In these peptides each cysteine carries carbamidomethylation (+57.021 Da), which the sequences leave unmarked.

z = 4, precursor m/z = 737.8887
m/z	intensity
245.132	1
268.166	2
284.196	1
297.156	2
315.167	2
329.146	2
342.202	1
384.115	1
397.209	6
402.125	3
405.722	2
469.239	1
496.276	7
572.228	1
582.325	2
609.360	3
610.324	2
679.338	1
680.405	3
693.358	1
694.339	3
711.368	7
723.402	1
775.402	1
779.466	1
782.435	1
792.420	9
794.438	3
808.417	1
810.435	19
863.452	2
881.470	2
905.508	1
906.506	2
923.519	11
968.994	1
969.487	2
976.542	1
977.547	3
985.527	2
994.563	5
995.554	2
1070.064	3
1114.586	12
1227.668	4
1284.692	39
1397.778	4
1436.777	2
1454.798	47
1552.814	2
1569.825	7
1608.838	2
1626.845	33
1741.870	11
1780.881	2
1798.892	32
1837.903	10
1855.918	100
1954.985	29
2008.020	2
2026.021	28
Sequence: LSNPGLEVIAVGGDGDGLGIGAGHFVSAGRR
Probability: 0.99
Formula: C127H206N40O41 | Matched intensity: 93% | Cleavages seen: 17 of 30 | Species: Nitrososphaera viennensis | Residues the ladder does not order: L1-N3, P4-G5, G21-R31
Fragment matches:
268.166: int. PGL
284.196: int. VIA
297.156: b3-H2O
315.167: b3
329.146: int. VGGD
342.202: int. LEV
397.209: int. PGLE
469.239: b5
496.276: int. PGLEV
582.325: b6
609.360: int. PGLEVI
693.358: b7-H2O
694.339: b7-NH3
711.368: b7
792.420: b8-H2O
810.435: b8
905.508: b9-H2O
906.506: b9-H2O isotope
923.519: b9
968.994: y21-H2O^2
969.487: y21-H2O^2 isotope
976.542: b10-H2O
994.563: b10
1070.064: y23^2
1114.586: y11
1227.668: y12
1284.692: y13
1397.778: y14
1436.777: y15-H2O
1454.798: y15
1569.825: y16
1608.838: y17-H2O
1626.845: y17
1741.870: y18
1780.881: y19-H2O
1798.892: y19
1837.903: y20-H2O
1855.918: y20
1954.985: y21
2008.020: y22-H2O
2026.021: y22

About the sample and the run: Species of origin: Nitrososphaera viennensis EN76. Sample details: strain: EN76; material: cells; treatment: copper limitation (TETA chelator); time: 13 days; extract: TRIzol protein extract. Digested with trypsin. Data were collected on Q Exactive Plus. Processing: isotope clusters collapsed and converted to charge 1; other peaks left as measured.